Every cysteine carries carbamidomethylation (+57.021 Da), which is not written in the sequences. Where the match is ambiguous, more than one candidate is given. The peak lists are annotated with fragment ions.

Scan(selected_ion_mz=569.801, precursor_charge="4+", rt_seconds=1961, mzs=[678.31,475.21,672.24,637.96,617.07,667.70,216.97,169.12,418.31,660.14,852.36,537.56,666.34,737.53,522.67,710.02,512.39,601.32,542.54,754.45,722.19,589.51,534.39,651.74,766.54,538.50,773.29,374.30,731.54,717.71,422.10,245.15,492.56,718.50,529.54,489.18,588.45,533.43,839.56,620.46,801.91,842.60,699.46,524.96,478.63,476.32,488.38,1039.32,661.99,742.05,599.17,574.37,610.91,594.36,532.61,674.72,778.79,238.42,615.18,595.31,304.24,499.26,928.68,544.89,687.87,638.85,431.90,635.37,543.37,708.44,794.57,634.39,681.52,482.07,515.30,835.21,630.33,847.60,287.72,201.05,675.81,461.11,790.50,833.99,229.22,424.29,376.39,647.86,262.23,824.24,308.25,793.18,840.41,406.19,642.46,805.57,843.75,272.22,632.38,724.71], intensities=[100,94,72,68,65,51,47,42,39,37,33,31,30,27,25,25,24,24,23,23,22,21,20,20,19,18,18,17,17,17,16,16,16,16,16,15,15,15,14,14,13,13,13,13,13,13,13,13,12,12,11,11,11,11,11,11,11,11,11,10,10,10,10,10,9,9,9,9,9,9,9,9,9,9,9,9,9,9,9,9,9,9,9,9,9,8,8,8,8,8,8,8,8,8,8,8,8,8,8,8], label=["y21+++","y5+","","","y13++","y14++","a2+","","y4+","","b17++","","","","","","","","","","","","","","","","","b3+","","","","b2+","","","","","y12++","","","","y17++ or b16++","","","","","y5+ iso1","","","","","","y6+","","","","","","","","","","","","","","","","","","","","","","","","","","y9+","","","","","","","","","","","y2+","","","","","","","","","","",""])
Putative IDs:
#1 LMEGKDPATTGVTKATTVGGVSR: 0.99
PTMs: none
Elemental formula: C95H166N28O34S
Calculated mass: 2275.1842 Da
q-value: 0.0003
Protein: Tubulin polymerization promoting protein family member 2 (TPPP2, A0A8D0QLY7)
Position in protein: 97-119
Protein's organism: Sus scrofa
Neutral mass: 2275.175 Da

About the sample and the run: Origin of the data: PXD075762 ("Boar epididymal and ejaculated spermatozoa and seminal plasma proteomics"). Source organism: Sus scrofa domesticus. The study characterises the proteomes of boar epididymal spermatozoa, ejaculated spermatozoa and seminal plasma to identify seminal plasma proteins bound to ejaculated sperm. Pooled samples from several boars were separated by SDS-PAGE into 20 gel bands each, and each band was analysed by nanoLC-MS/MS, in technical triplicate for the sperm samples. Recorded for this sample: strain: Pietrain; material: epididymal spermatozoa; health: mature fertile; fraction: gel band 16; extract: SDS extraction, SDS-PAGE in-gel tryptic digest. The enzyme used for digestion was trypsin. Instrument used: LTQ Orbitrap Velos. Fragmentation used: CID. The fragment scans are low resolution (about ±0.5 m/z).